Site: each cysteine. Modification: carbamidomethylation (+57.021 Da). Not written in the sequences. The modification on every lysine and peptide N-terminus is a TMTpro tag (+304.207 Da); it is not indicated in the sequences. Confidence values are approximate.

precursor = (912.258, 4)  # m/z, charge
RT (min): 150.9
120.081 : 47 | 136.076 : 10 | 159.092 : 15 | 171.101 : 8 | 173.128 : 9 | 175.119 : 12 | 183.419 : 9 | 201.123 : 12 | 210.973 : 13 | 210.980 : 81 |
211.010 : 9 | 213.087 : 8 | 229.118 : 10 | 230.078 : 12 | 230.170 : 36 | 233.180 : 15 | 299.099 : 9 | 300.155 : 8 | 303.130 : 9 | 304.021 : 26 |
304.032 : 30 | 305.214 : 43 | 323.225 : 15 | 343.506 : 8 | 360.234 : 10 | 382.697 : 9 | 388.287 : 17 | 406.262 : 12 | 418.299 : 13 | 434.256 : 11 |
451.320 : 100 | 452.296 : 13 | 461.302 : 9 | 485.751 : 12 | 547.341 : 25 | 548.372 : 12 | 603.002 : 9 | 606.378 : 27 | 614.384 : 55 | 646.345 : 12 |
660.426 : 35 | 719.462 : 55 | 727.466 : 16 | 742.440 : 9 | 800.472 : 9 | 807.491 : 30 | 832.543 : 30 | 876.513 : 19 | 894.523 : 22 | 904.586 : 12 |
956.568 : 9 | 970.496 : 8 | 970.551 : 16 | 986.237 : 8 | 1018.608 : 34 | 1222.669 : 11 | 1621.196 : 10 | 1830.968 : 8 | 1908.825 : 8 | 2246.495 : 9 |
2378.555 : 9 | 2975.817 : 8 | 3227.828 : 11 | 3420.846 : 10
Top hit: ELLFSVDNSISQSIGGVILFHETLYQK, probability 85%
Mods: only the fixed ones
Calculated mass: 3644.9951 Da
Explained intensity: 33%
Bonds covered: 10 of 26
Protein match: Fructose-bisphosphate aldolase B (Aldob, P00884)
Residues: 61-87
Organism: Rattus norvegicus
What each peak is: 120.08 is imm F, 136.08 is imm Y, 303.13 is internal SQS, 305.21 is intact tag, 406.26 is a1, 434.26 is b1, 451.32 is y1, 547.34 is b2, 660.43 is b3, 742.44 is y3, 807.49 is b4, 876.51 is y12^2+, 894.52 is b5, 956.57 is y5, 1222.67 is b8

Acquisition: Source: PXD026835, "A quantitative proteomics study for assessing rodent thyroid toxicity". Sample species: Rattus norvegicus. Sample details: strain: Wistar (RjHan:WI), male; material: liver; fraction: 1. Peptides were produced with trypsin as the protease. Tandem mass spectra were obtained on Q Exactive HF by means of HCD fragmentation.